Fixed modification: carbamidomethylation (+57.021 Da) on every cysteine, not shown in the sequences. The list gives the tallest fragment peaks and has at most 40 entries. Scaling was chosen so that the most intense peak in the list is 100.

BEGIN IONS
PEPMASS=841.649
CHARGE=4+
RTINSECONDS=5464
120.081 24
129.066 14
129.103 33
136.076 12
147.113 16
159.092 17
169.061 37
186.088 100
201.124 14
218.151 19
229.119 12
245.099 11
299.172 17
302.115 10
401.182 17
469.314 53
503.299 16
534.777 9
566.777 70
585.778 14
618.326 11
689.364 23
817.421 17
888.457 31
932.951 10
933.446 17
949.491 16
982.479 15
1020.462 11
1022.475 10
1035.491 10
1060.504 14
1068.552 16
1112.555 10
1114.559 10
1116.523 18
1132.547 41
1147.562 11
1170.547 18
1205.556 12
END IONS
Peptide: GQLSDDEKFLFVDKNFM[+15.9949]NSPM[+15.9949]AQADWVAK
Probability correct: 0.90
Not ruled out: none in contention
Mods: oxidation on M17 and oxidation on M21
Elemental formula: C149H223N37O48S2
Theoretical neutral mass: 3362.5588 Da
From protein: Myosin-11 (Myh11, O08638)
Residues: 5-33
Residues whose order the peaks leave open: G1-Q2, S4-F9, L10-S19, W26-V27
Annotation: 147.113: y1, 218.151: y2, 503.299: y4, 618.326: y5, 689.364: y6, 817.421: y7, 888.457: y8, 1035.491: y9, 1132.547: y10, 566.777: y10^2, 1022.475: y26^3, 186.088: b2, 299.172: b3, 1020.462: b9, 1116.523: b19^2, 129.103: y1-H2O, 201.124: y2-NH3, 1068.552: y10-CH4SO, 534.777: y10-CH4SO^2, 169.061: b2-NH3, 302.115: internal DW, 401.182: internal DWV, 120.081: immonium F, 159.092: immonium W

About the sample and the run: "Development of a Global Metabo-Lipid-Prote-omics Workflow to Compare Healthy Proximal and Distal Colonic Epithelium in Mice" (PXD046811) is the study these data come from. Material from Mus musculus was analysed. Recorded for this sample: genotype: wild type; health: healthy. Proteolytic enzyme: trypsin. The instrument in this experiment was Q Exactive HF-X; ions were fragmented by HCD.